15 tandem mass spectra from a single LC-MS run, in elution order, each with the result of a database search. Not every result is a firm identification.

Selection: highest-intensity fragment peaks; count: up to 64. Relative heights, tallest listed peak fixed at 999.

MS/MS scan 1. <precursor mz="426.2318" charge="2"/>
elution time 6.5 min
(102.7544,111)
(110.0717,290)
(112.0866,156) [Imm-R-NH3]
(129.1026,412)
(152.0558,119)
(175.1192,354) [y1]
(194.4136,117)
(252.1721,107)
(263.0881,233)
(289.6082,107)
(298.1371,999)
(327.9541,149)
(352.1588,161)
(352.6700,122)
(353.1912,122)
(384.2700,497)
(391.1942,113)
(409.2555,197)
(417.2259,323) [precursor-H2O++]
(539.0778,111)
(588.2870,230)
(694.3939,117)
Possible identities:
1. KAFICNR - tentative

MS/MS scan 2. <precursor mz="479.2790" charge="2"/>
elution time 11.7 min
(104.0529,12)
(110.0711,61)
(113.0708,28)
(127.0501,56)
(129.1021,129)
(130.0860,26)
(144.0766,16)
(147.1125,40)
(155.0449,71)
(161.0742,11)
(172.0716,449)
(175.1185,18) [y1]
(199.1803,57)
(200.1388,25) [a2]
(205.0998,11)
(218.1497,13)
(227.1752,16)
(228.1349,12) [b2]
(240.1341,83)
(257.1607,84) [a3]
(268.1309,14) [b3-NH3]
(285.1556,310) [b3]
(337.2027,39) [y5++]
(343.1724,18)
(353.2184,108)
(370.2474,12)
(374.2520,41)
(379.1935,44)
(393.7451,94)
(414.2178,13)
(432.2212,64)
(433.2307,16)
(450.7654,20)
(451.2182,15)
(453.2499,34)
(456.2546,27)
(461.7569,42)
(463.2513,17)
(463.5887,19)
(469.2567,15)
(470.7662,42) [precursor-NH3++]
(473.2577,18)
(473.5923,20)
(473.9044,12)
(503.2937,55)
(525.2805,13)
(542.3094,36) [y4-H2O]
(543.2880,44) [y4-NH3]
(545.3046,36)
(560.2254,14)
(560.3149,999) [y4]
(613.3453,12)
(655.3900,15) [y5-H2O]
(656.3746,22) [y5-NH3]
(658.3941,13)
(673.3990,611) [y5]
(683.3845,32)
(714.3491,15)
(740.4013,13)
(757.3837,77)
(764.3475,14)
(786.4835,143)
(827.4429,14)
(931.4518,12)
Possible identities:
1. QVGLNK(ac)TR - doubtful

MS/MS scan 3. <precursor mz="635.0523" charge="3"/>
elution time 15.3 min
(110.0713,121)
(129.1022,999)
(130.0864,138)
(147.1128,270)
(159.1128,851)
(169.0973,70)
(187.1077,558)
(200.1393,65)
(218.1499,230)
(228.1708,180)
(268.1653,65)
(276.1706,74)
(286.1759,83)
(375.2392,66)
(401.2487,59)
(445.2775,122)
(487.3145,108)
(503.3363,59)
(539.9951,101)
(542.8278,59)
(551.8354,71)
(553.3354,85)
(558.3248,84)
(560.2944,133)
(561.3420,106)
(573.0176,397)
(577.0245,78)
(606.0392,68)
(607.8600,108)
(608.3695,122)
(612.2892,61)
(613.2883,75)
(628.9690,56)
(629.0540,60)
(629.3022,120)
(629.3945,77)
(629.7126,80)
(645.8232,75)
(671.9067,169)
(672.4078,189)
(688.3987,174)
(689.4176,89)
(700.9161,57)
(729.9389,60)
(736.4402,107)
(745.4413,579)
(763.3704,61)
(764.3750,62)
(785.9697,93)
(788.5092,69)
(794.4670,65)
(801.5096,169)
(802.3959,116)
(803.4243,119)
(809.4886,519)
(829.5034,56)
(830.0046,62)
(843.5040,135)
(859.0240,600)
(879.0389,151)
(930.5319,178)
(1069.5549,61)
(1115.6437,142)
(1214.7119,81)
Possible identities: unidentified

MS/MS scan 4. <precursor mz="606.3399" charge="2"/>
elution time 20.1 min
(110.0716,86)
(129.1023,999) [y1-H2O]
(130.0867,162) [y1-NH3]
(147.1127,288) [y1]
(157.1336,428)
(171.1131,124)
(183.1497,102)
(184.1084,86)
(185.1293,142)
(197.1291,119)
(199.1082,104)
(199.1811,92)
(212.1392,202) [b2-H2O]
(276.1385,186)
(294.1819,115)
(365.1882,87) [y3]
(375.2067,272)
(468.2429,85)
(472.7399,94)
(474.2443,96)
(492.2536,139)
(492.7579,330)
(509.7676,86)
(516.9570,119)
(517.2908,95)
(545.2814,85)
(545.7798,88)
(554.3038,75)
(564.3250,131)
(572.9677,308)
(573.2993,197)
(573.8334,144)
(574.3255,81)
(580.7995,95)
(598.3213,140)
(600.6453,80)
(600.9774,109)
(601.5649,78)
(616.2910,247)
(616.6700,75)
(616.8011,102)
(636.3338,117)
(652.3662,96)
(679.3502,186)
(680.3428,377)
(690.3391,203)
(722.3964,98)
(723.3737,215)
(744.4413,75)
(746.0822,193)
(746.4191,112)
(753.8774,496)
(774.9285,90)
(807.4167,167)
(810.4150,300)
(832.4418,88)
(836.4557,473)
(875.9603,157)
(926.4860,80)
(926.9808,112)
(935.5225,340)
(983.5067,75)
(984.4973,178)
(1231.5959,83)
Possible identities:
1. KTLYEIVMSK - tentative
Probable second peptide in the scan: M(ox)KVLSSLASMK/2 at m/z 605.83, with b2 276.1385, b3 375.2067, y6 636.3338, y7 723.3737, y8 836.4557, y9 935.5225

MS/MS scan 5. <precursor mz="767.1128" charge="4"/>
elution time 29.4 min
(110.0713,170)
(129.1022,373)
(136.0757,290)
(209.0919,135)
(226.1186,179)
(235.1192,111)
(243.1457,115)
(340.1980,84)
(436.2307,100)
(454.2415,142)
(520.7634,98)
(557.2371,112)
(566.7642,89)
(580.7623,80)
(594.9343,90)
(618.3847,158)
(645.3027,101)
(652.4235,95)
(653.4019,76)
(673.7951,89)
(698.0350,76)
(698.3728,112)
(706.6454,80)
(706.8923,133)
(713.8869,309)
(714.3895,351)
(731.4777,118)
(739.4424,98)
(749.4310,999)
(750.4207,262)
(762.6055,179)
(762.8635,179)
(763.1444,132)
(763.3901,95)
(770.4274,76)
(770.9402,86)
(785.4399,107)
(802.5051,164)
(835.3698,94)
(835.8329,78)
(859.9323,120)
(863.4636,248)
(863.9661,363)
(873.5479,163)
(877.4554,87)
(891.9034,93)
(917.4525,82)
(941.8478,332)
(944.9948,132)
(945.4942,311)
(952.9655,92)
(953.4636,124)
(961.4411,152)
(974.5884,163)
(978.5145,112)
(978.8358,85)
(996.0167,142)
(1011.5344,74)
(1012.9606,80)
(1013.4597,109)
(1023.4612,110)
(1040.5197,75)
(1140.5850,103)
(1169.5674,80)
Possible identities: unknown

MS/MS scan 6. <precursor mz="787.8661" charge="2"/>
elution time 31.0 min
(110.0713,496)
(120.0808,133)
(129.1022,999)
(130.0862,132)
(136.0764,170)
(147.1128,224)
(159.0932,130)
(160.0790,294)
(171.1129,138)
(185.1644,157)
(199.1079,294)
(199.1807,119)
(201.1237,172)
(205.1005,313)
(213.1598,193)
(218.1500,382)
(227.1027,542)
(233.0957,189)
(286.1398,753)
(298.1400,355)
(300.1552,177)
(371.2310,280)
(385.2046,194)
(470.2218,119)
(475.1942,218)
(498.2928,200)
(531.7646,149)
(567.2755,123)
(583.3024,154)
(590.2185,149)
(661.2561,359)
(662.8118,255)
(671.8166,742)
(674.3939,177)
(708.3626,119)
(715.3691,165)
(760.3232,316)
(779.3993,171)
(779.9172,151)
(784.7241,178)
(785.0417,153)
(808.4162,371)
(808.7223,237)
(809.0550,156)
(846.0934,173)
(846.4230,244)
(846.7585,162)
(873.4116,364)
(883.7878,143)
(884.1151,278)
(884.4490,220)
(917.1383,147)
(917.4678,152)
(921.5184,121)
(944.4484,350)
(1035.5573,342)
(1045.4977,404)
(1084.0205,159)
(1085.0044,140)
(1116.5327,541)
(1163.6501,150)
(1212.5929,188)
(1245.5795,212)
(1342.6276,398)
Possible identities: no peptide assigned

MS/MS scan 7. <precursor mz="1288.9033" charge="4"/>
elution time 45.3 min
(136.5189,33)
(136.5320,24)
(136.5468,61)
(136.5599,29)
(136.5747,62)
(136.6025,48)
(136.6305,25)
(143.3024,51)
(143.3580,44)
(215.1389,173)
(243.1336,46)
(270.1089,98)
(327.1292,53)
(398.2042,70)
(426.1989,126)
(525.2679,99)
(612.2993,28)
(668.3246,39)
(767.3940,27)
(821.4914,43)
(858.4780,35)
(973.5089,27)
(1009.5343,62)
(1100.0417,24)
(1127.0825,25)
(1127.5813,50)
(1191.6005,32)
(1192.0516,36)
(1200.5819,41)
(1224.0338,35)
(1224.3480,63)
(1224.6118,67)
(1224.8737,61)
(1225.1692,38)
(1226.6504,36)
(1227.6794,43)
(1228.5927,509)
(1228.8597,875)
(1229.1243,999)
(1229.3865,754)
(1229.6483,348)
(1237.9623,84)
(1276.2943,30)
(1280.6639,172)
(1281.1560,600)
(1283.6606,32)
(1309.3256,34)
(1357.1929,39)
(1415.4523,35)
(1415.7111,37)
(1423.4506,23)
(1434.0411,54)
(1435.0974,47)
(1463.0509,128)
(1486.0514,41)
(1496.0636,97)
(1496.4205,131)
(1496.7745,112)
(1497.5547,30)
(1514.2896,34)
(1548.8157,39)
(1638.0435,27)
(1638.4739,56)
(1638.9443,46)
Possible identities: unknown

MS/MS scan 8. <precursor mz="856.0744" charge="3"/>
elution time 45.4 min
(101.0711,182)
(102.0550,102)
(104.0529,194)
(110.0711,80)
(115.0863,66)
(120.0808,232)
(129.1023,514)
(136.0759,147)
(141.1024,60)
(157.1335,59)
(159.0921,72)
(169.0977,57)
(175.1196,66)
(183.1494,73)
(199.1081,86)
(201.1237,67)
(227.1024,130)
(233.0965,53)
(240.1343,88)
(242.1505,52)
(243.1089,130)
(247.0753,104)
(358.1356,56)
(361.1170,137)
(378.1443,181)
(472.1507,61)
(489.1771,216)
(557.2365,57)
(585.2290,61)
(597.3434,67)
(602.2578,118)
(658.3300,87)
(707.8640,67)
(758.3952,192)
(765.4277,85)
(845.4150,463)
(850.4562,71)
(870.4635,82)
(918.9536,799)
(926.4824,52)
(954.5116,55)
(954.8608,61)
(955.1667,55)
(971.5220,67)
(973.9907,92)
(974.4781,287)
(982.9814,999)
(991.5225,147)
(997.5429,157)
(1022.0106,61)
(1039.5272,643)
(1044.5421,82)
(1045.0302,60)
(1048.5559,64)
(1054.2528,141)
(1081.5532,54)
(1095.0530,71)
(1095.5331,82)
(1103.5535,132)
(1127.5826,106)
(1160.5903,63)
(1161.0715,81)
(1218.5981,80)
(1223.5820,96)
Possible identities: unassigned

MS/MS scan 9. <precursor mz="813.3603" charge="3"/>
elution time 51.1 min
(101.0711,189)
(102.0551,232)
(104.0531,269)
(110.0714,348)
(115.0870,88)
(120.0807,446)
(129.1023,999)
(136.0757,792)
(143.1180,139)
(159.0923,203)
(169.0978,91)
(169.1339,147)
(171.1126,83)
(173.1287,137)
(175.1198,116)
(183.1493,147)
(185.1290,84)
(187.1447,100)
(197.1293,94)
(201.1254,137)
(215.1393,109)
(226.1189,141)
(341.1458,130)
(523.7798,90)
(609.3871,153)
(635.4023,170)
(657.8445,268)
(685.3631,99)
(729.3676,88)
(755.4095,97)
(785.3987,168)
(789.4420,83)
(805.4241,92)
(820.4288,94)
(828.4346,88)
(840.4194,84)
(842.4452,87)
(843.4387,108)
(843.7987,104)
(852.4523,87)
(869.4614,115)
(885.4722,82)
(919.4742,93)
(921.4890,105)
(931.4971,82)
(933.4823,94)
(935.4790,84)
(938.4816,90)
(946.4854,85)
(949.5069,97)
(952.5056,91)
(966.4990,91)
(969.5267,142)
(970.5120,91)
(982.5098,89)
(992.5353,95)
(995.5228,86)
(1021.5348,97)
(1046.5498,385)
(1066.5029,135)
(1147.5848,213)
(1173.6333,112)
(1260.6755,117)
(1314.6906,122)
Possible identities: unassigned

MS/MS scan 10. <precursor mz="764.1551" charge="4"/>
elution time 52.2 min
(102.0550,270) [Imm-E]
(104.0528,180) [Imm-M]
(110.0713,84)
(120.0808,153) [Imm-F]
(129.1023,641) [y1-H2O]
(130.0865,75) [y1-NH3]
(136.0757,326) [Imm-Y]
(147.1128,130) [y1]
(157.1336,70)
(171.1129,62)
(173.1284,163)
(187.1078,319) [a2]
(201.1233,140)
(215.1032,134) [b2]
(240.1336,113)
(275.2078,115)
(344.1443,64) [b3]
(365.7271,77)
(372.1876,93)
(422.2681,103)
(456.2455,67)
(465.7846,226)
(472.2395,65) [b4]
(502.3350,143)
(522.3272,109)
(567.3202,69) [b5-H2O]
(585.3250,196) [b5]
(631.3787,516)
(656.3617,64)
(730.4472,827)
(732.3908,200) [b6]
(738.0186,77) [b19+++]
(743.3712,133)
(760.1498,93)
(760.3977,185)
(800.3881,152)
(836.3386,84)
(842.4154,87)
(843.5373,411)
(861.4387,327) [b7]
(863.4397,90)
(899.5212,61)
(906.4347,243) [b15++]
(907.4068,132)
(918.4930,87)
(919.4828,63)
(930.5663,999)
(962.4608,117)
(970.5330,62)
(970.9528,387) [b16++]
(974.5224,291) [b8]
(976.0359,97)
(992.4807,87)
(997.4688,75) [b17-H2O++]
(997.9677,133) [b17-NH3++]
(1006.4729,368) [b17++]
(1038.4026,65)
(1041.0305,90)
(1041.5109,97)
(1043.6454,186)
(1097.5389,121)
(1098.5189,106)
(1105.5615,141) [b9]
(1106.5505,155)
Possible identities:
1. DVEKLFELMNGKDYEEALSLVEALK(ac)K - fairly confident

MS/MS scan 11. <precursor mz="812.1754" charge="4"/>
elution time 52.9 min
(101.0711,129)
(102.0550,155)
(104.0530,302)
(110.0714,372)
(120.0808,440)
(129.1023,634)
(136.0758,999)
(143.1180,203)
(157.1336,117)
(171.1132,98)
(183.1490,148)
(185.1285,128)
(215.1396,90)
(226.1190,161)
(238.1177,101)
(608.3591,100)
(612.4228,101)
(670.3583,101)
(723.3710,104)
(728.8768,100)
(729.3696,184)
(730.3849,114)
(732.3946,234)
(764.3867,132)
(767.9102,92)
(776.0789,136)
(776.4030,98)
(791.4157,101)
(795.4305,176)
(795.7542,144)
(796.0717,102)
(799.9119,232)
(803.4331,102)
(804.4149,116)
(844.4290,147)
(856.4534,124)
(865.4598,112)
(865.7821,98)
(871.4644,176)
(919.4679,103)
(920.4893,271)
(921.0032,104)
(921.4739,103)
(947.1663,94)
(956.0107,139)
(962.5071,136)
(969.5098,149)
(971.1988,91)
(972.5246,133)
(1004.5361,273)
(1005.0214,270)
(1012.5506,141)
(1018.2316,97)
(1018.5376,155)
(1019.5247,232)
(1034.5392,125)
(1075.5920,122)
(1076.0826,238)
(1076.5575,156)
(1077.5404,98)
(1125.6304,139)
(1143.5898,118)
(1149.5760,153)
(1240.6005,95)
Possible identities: not identified

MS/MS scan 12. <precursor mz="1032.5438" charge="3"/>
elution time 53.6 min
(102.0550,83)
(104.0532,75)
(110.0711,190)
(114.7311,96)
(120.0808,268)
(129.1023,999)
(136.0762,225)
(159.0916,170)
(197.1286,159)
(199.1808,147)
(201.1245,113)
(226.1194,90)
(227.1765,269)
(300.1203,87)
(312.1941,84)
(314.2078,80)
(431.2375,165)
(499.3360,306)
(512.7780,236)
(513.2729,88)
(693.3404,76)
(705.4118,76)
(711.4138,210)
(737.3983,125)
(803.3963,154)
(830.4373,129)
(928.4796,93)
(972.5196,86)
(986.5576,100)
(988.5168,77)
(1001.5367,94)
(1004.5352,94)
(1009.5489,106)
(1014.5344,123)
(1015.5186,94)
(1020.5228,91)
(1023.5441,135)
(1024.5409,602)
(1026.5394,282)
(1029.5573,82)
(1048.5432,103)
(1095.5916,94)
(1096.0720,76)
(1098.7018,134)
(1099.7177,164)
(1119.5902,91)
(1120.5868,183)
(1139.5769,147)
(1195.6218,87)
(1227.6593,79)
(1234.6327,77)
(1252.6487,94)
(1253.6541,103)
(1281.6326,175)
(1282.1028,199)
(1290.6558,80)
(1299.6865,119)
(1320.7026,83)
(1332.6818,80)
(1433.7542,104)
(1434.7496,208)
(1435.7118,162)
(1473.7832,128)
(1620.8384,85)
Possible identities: no confident match

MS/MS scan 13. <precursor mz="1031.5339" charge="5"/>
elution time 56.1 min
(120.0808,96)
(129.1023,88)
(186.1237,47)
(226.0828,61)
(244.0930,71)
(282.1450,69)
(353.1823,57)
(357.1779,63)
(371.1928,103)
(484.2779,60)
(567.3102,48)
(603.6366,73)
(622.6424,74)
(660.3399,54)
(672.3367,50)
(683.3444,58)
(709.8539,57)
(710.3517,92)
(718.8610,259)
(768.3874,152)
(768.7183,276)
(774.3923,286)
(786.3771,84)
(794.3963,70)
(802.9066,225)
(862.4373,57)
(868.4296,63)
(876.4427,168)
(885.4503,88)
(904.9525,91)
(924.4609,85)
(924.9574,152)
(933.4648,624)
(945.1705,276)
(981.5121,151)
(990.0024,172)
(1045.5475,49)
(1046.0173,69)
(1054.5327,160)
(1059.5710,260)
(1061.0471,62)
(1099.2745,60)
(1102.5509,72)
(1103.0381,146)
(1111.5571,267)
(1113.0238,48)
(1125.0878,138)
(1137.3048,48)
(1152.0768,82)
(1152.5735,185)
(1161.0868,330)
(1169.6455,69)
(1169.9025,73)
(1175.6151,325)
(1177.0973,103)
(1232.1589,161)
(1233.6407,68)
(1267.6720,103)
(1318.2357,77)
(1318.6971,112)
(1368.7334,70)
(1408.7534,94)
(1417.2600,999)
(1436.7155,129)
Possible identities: unassigned

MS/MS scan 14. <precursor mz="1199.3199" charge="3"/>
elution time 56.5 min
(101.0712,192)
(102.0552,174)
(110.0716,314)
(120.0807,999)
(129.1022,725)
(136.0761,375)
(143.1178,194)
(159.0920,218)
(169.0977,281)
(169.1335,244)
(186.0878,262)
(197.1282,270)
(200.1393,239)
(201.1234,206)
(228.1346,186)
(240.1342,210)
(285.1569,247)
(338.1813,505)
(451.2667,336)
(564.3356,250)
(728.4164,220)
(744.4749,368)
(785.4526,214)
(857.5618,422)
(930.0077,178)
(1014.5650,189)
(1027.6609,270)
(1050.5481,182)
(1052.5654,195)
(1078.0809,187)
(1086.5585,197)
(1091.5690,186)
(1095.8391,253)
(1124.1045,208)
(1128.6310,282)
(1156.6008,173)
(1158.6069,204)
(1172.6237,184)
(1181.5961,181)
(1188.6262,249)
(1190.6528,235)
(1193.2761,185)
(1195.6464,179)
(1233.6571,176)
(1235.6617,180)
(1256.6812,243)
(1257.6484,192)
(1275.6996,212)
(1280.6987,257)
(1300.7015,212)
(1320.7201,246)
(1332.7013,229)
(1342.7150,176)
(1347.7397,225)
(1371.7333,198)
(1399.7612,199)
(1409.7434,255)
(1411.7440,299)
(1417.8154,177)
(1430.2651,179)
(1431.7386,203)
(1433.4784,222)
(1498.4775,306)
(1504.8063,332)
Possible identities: none found

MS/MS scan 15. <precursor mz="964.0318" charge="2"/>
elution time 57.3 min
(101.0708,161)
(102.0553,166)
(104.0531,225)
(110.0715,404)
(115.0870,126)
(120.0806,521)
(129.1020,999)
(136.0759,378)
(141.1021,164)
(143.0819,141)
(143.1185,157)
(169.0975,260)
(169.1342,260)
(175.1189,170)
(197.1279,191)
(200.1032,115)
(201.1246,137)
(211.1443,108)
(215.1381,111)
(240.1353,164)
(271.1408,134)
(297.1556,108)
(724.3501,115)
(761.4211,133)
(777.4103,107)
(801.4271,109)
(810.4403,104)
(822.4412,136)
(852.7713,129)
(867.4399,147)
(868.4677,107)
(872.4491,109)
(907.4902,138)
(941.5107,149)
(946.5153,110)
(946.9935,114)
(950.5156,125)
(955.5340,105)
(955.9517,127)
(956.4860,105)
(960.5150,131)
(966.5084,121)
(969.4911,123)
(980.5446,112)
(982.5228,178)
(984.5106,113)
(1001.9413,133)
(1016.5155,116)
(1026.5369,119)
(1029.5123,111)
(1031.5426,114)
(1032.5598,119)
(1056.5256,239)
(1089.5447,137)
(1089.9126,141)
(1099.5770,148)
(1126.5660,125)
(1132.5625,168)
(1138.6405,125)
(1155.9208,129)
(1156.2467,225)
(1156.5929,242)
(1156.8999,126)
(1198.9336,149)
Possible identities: unassigned

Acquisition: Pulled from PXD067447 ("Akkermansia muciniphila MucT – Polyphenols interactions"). The sample is from Akkermansia muciniphila ATCC BAA-835. The sample: strain: MucT (ATCC BAA-835); material: cells; medium: basal medium; treatment: vehicle control; time: 21 h. Enzyme: trypsin. Fragmentation was carried out by HCD, with Orbitrap Exploris 480 as the instrument.